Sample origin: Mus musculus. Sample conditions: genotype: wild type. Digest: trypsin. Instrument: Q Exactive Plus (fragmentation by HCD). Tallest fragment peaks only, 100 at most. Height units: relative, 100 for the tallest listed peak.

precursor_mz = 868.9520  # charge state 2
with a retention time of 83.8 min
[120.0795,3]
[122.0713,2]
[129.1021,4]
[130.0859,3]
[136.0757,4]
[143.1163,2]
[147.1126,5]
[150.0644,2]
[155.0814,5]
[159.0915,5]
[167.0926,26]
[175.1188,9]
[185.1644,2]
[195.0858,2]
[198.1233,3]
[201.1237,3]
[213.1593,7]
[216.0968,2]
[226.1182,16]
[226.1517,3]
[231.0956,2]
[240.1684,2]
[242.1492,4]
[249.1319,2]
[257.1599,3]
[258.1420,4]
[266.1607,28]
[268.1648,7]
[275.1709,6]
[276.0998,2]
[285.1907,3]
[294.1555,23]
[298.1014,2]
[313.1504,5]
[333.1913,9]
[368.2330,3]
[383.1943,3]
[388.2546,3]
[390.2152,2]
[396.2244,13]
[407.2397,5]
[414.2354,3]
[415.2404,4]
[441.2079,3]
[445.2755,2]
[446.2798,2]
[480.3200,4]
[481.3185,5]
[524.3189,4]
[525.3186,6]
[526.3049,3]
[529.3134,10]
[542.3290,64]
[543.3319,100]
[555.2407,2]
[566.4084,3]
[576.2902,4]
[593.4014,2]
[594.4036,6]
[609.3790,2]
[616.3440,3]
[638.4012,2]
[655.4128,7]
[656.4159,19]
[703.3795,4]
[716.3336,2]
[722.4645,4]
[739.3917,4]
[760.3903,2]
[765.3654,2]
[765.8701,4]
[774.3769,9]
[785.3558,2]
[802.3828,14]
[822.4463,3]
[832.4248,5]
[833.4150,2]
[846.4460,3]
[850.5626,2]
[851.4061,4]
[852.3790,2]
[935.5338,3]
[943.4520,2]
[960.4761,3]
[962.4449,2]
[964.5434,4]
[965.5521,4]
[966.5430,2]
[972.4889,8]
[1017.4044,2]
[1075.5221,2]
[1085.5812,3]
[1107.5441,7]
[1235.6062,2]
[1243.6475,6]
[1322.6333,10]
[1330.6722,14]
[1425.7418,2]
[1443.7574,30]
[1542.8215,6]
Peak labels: 136.08 = Y immonium, 167.09 = a1, 175.12 = y1, 195.09 = b1, 266.16 = a2, 268.16 = int. GIP, 294.16 = b2, 407.24 = b3, 576.29 = y4, 785.36 = y6-NH3, 802.38 = y6, 822.45 = b8, 935.53 = b9, 972.49 = y8, 1085.58 = y9, 1243.65 = y11, 1330.67 = y12, 1425.74 = y13-H2O, 1443.76 = y13, 1542.82 = y14
Call: [Carbamidomethyl]-HVLSGTLGIPEHTYR
Estimated probability: 65%
Other possibilities: H[Carbamidomethyl]VLSGTLGIPEHTYR (25%)
Protein match: Thy-1 membrane glycoprotein (Thy1, P01831)
Residues: 62-76
Species: Mus musculus